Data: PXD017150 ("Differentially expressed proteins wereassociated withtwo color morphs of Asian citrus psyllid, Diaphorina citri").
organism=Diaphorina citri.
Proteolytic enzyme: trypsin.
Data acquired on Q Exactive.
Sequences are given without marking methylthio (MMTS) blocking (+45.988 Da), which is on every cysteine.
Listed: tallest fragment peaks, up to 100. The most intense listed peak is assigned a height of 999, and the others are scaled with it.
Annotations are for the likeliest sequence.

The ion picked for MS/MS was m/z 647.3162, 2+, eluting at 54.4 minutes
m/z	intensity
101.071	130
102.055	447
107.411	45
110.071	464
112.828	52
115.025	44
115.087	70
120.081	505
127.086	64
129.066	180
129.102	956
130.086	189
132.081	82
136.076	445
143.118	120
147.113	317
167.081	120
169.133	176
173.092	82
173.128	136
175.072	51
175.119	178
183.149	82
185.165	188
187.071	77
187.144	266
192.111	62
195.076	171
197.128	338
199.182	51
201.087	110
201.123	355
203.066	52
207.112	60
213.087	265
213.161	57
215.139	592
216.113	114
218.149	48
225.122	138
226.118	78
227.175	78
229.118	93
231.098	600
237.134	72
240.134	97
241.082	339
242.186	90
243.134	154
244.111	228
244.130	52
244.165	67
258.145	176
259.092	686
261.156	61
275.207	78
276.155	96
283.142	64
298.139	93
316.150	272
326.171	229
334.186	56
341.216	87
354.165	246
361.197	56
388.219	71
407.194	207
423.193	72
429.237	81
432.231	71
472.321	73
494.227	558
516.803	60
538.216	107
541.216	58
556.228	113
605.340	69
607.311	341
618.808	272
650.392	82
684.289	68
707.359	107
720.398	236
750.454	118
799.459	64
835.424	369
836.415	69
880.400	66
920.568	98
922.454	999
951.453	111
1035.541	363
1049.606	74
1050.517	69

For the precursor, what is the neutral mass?
Applying (m/z − 1.00728) × 2 yields 1292.618 Da.

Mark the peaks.
y1 +K at 147.113, y2 +E at 276.155, y3 +M at 407.194, y4 +S at 494.227, y5 +L at 607.311, y6 +L at 720.398, y7 +D at 835.424, y8 +S at 922.454, y9 +I at 1035.541, b2 +EE at 259.092, y1-H2O at 129.102, y1-NH3 at 130.086, y2-H2O at 258.145, b2-H2O at 241.082, b3-H2O at 354.165, b5-H2O at 556.228, a1 at 102.055, a2 at 231.098, internal-ISD-H2O at 298.139, internal-ISD at 316.150, internal-ISDL at 429.237

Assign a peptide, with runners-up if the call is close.
EEISDLLSMEK - secure

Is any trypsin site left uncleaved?
There are none.

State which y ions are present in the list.
y1, y2, y3, y4, y5, y6, y7, y8 and y9.